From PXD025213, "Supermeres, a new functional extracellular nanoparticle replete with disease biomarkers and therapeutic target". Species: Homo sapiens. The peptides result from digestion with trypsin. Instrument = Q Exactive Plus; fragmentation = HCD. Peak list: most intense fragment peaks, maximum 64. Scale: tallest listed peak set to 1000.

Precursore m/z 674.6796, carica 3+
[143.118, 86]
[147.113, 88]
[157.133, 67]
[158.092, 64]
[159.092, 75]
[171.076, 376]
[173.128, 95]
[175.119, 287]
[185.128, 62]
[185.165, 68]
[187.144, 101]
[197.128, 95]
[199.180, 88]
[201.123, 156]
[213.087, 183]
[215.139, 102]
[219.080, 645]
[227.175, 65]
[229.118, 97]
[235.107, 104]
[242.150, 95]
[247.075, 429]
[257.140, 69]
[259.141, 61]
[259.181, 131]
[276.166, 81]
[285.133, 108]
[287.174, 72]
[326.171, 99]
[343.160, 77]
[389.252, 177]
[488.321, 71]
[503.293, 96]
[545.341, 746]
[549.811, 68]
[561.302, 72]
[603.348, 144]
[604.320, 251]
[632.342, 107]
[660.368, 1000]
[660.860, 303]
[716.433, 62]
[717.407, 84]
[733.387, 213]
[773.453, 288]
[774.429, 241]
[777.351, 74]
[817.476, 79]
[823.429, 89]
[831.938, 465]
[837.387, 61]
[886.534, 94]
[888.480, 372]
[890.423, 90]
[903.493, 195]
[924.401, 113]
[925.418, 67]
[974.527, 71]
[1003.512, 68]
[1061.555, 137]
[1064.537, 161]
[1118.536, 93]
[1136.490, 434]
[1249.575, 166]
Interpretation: no reliable match